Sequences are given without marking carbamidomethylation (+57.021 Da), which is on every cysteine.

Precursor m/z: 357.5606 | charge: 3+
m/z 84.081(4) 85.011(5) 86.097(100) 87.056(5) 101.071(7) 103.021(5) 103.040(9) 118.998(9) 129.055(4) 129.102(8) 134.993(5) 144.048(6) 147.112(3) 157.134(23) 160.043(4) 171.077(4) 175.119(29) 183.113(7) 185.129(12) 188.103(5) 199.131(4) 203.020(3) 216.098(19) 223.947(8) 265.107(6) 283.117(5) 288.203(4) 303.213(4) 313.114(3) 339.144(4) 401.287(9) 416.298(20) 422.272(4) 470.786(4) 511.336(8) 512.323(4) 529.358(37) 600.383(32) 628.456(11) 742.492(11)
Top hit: LNTNVILKR [firm, 98%]
Modifications: none | Precursor mass error: -0.8 ppm | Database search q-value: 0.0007 | Measured neutral mass: 1069.660 Da | Stretches of unproven order: L1-N2, V5-I6
Explained peaks: 175.119: y1; 303.213: y2; 416.298: y3; 628.456: y5; 742.492: y6; 422.272: y7(2+); 470.786: y8-NH3(2+); 188.103: int NT-CO; 216.098: int NT; 84.081: K-NH3 immonium; 86.097: L/I immonium; 87.056: N immonium

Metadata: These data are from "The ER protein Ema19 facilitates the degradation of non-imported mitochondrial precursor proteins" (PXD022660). Species in the dataset: Chlamydomonas reinhardtii and Saccharomyces cerevisiae. The sample: material: cell lysate; medium: full medium with 2% glucose; extract: GFP-Trap co-immunoprecipitation, on-bead tryptic digest. The protease used was trypsin. The mass spectrometer used for acquisition was Q Exactive HF. Fragment peaks have been charge-reduced to 1+ wherever their charge could be determined.